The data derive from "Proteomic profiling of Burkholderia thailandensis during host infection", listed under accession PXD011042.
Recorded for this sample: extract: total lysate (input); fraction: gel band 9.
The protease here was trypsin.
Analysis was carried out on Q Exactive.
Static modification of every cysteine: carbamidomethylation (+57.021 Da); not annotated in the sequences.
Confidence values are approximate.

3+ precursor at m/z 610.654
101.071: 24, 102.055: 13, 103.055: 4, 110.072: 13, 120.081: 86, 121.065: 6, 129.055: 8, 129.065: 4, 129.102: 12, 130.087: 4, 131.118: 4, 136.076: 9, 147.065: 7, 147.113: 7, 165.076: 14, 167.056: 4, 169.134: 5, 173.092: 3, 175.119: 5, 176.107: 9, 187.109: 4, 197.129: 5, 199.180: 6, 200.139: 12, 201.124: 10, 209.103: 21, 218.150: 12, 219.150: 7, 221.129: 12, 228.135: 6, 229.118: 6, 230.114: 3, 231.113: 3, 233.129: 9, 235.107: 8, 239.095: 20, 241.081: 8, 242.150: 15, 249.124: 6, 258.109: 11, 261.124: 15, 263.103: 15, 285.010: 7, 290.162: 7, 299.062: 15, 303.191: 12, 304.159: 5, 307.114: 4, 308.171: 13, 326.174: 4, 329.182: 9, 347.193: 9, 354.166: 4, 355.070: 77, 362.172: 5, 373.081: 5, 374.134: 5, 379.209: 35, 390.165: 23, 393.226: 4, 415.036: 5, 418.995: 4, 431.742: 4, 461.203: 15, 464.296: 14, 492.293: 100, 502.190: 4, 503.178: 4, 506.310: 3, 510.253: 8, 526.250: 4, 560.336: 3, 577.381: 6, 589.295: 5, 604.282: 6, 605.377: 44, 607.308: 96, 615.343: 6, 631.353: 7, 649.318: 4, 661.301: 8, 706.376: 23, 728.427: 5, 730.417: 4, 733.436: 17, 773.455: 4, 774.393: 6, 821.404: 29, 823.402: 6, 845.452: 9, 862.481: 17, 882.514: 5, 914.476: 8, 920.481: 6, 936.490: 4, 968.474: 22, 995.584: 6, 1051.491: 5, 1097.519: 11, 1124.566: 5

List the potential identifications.
HAVAILQEFDVPYEAK
Certainty: firm
Other possibilities: none found

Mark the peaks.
{"y(1) +K": 147.113, "y(2) +A": 218.150, "y(3) +E": 347.193, "y(4) +Y": 510.253, "y(5) +P": 607.308, "y(5)(2+)": 304.159, "y(6) +V": 706.376, "y(7) +D": 821.404, "y(8) +F": 968.474, "y(9) +E": 1097.519, "b(2) +HA": 209.103, "b(3) +V": 308.171, "b(4) +A": 379.209, "b(5) +I": 492.293, "b(6) +L": 605.377, "b(6)(2+)": 303.191, "b(7) +Q": 733.436, "b(8) +E": 862.481, "b(8)(2+)": 431.742, "b(10) +FD": 1124.566, "y(1)-H2O": 129.102, "y(1)-NH3": 130.087, "y(2)-H2O": 200.139, "y(2)-NH3": 201.124, "y(3)-H2O": 329.182, "y(5)-H2O": 589.295, "y(10)-H2O(2+)": 604.282, "b(3)-H2O": 290.162, "b(8)-NH3": 845.452, "a(5)": 464.296, "a(6)": 577.381, "int(VP-CO)": 169.134, "int(VP)": 197.129, "int(QE-CO)": 230.114, "int(PY-CO)": 233.129, "int(FD-CO)": 235.107, "int(LQ)": 242.150, "int(QE)": 258.109, "int(PY)": 261.124, "int(FD)": 263.103, "int(FDV)": 362.172, "int(PYE)": 390.165, "int(PYEA)": 461.203, "Imm-Q": 101.071, "Imm-E": 102.055, "Imm-H": 110.072, "Imm-F": 120.081, "Imm-Y": 136.076}

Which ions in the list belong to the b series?
b2, b3, b4, b5, b6, b7, b8 and b10.

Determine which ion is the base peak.
m/z 492.293 is due to b(5), that is, the first 5 residues (HAVAI), charge 1+.

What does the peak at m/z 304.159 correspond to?
At m/z 304.159 the ion is y(5)(2+), which denotes the last 5 residues (PYEAK), charge 2+.